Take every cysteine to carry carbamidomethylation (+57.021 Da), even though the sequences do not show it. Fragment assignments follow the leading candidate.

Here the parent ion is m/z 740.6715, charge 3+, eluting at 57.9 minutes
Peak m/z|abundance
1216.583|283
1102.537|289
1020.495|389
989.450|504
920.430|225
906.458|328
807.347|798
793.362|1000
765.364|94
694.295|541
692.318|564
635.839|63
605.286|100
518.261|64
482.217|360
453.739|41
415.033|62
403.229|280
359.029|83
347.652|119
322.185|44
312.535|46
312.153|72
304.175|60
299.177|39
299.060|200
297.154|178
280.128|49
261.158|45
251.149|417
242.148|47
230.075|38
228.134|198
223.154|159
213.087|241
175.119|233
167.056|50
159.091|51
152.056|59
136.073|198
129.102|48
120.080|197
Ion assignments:
| m/z | ion |
|---|---|
| 175.119 | y1 |
| 403.229 | y3 |
| 518.261 | y4 |
| 605.286 | y5 |
| 692.318 | y6 |
| 807.347 | y7 |
| 920.430 | y8 |
| 251.149 | b2 |
| 322.185 | b3 |
| 482.217 | b4 |
| 694.295 | b6 |
| 347.652 | b6^2 |
| 793.362 | b7 |
| 1020.495 | b9 |
| 989.450 | y9-H3PO4 |
| 1102.537 | y10-H3PO4 |
| 1216.583 | y11-H3PO4 |
| 304.175 | b3-H2O |
| 223.154 | a2 |
| 765.364 | a7 |
| 213.087 | internal PD |
| 228.134 | internal LN |
| 312.153 | internal PDV |
Leading candidate: HLACPDVLNLS[Phospho]LDSSDVER (99%)
Modifications: phosphorylation on S11
Theoretical neutral mass: 2218.9930 Da
Mass error: -0.1 ppm
Matched intensity: 79%
Backbone bonds with an ion: 13 of 18
Protein's organism: Homo sapiens
Specificity: one end was not made by the enzyme
Residues the ladder does not order: H1-L2, P5-D6, L8-N9, L10-S11, V17-E18

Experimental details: Species of origin: Homo sapiens. Conditions of this sample: material: cancer cell line. Digestion of the proteins employed trypsin. Recorded on Q Exactive Plus.